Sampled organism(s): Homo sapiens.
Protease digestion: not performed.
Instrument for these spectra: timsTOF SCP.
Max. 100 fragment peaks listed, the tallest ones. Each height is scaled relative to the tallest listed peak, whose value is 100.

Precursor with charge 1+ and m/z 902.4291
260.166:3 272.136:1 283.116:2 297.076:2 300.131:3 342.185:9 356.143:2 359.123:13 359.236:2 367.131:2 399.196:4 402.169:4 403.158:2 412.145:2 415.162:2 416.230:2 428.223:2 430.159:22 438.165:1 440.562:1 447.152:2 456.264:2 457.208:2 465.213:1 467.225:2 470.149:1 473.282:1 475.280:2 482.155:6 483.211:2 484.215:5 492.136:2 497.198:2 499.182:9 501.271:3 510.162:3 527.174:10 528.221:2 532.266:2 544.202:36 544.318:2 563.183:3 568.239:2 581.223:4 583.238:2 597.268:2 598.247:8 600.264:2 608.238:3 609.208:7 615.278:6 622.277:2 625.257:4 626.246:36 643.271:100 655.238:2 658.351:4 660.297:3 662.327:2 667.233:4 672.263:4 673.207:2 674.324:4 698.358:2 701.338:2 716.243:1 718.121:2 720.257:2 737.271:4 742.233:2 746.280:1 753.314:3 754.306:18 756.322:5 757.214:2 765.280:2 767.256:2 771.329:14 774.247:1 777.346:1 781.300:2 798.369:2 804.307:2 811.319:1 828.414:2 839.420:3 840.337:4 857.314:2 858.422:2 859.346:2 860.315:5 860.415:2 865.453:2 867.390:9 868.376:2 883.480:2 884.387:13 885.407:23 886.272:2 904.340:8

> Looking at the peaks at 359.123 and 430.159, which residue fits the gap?
Difference 71.036, in line with alanine (A) (residue mass 71.037).

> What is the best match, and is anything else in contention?
- DENANVQL (near certain)

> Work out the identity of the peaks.
643.27 b6; 626.25 b6-NH3; 544.20 b5; 885.41 parent-NH3; 430.16 b4; 754.31 b7-NH3; 771.33 b7; 359.12 b3; 884.39 parent-H2O; 527.17 b5-NH3; 342.19 NVQ internal; 615.28 a6; 658.35 y6; 399.20 NANV internal; 402.17 a4; 625.26 b6-H2O; 260.17 y2; 753.31 b7-H2O; 300.13 NAN internal; 544.32 y5; 412.15 b4-H2O; 456.26 y4-NH3; 359.24 y3; 473.28 y4